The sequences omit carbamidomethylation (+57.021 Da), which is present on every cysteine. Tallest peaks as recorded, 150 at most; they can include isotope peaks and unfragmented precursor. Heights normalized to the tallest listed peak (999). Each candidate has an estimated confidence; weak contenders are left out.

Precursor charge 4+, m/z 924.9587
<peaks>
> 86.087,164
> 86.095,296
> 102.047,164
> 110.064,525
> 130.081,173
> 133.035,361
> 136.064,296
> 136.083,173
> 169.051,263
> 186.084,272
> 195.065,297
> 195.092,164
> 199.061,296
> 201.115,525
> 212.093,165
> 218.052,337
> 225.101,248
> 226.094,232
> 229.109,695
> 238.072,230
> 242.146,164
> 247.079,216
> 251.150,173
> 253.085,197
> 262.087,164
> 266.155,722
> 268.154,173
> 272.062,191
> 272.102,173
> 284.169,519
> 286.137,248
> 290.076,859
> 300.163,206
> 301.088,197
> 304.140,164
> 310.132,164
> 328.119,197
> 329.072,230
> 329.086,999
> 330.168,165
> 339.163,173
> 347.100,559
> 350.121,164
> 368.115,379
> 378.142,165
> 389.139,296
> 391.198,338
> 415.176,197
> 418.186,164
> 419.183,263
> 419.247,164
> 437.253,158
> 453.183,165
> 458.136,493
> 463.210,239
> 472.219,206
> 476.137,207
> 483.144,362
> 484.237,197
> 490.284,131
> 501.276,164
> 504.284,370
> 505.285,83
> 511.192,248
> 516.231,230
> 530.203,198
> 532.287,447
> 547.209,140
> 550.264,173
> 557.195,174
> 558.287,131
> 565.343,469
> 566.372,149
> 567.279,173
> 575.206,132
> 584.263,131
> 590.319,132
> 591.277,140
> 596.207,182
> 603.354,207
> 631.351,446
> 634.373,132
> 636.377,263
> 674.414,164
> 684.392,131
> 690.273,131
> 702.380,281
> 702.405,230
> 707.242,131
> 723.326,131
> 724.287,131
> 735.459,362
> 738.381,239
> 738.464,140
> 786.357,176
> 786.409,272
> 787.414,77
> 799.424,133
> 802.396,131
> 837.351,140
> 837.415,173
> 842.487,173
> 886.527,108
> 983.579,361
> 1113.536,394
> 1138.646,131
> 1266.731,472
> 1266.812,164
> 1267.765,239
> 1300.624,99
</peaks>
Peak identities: 284.169 y2; 565.343 y5; 636.377 y6; 735.459 y7; 1266.731 y12; 347.100 b3; 476.137 b4; 575.206 b5; 329.086 b3-H2O; 458.136 b4-H2O; 557.195 b5-H2O; 86.095 imm. L/I
Top hit: EGCEVVETDLGEYILQIDDHDPPSHIVAPALHK
Posterior probability: 0.90
Formula: C162H250N42O55S
Calculated mass: 3695.7777 Da
Bond coverage: 8 of 32
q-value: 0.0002
Observed mass: 3695.806 Da
Order taken from the database: E1-C3, V6-D21, P22-I26, P29-L31, H32-K33

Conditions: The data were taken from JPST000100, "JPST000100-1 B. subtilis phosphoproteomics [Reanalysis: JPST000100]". Taxon: Bacillus subtilis. Recorded for this sample: extract: phosphopeptide enrichment. Digestion protease: trypsin. Run on TripleTOF 5600.